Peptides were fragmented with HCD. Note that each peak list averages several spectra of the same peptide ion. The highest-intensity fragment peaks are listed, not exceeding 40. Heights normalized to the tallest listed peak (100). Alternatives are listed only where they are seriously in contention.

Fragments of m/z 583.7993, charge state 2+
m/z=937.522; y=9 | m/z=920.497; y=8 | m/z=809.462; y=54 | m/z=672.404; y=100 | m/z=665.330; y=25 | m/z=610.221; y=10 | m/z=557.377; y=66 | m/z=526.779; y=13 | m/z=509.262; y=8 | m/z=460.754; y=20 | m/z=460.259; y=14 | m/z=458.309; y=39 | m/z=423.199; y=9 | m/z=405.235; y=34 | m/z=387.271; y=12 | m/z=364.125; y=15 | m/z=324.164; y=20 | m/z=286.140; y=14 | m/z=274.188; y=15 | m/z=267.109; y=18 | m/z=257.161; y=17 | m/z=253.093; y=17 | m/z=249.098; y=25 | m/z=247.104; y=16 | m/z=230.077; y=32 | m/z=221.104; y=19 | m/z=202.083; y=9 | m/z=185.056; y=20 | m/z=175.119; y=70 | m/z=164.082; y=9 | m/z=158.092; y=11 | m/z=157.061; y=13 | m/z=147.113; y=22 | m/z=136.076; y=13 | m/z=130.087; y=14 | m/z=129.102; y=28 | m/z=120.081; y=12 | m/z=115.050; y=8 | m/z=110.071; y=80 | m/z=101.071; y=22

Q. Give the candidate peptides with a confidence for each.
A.
1. NN[Deamidated]QHDVAIVR, 0.90
2. N[Deamidated]NQHDVAIVR, 0.10
Same sequence; the site is what is uncertain.

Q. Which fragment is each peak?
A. 101.071 [imm Q], 110.071 [imm H], 158.092 [y(1)-NH3], 175.119 [y(1)], 202.083 [a(2)], 230.077 [b(2)], 253.093 [internal HD], 257.161 [y(2)-NH3], 274.188 [y(2)], 286.140 [internal DVA], 387.271 [y(3)], 405.235 [y(7)++], 423.199 [internal HDVA], 458.309 [y(4)], 460.259 [y(8)-H2O++], 460.754 [y(8)-NH3++], 526.779 [y(9)++], 557.377 [y(5)], 610.221 [b(5)], 672.404 [y(6)], 809.462 [y(7)], 920.497 [y(8)-NH3], 937.522 [y(8)]

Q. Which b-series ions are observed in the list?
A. b2 and b5.

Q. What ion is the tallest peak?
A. Ion: y(6). m/z: 672.404. Corresponds to the last 6 residues (DVAIVR), charge 1+.

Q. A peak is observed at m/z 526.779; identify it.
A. The ion at m/z 526.779 is y(9)++, corresponding to the last 9 residues (NQHDVAIVR), charge 2+.

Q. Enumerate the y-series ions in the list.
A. y1, y2, y3, y4, y5, y6, y7, y8 and y9.